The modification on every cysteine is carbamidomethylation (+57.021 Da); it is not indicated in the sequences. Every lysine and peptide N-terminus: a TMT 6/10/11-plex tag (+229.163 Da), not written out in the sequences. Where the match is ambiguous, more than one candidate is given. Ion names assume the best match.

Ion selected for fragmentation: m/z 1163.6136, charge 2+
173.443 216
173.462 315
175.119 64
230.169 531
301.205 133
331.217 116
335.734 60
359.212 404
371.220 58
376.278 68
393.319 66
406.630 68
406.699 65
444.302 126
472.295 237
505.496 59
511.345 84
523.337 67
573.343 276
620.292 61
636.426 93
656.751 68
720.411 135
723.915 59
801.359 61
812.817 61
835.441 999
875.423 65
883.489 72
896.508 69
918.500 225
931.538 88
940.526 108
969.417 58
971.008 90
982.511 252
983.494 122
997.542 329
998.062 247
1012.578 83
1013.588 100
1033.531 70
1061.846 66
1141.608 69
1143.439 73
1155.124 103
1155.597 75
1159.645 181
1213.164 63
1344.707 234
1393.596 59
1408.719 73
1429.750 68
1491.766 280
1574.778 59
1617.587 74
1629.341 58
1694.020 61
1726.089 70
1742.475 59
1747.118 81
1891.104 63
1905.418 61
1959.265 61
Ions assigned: 918.500 is y6+, 1033.531 is y7+ +D, 1344.707 is y10+ +PTI, 1491.766 is y11+ +F, 359.212 is b1+ +E, 472.295 is b2+ +I, 573.343 is b3+ +T, 720.411 is b4+ +F, 835.441 is b5+ +N(deam), 982.511 is b6+ +F, 1408.719 is b10+, 883.489 is b11++ +K, 997.542 is b13++ +LD, 331.217 is a1+, 444.302 is a2+, 230.169 is tag ion
Call: EITFN(deam)FPTIDKLDGQE (confidence 99%)
Mods: deamidation on N5; Elemental formula: C100[13C]8H166N20[15N]2O34; Calculated monoisotopic mass: 2325.2146 Da; Intensity explained: 51%; Cleavages seen: 10 of 15; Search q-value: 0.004; Taxon: Arabidopsis thaliana; Order not shown by the fragments: P7-I9, L12-D13, G14-E16

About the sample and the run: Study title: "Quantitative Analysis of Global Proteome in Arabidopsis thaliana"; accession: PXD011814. Organism: Arabidopsis thaliana. The digest was prepared with trypsin. MS instrument: Q Exactive | fragmentation: HCD.